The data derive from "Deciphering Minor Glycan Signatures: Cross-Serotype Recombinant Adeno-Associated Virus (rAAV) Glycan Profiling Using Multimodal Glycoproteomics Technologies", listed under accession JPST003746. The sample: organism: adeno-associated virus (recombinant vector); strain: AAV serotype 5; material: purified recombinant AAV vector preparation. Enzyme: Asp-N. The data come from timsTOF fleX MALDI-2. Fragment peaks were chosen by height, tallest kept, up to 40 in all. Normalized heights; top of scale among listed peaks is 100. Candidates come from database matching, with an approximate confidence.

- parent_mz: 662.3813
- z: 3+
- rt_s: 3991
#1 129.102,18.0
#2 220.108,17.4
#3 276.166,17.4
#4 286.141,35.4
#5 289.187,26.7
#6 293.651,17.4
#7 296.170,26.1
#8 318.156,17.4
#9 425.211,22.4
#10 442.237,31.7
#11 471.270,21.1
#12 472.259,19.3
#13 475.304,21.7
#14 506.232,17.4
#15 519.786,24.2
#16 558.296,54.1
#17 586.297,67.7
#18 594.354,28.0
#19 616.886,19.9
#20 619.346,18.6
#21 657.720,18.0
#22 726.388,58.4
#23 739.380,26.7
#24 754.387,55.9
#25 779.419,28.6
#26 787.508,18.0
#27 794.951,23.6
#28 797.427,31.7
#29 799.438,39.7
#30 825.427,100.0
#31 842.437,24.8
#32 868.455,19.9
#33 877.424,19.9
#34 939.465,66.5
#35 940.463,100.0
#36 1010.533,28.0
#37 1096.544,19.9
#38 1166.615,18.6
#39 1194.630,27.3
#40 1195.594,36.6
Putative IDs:
- DAVRGSPAANVGVKVFKKAA	probable, 90%
Calculated mass: 1984.1218 Da
Precursor mass error: +0.1 ppm
Cleavages seen: 8 of 19
Fragment matches: b3 286.141 | y3 289.187 | b6^2 293.651 | b4-17 425.211 | b4 442.237 | internal-FKKA 475.304 | b6 586.297 | a8 726.388 | b8 754.387 | a9 797.427 | b9 825.427 | b10 939.465 | b13 1194.630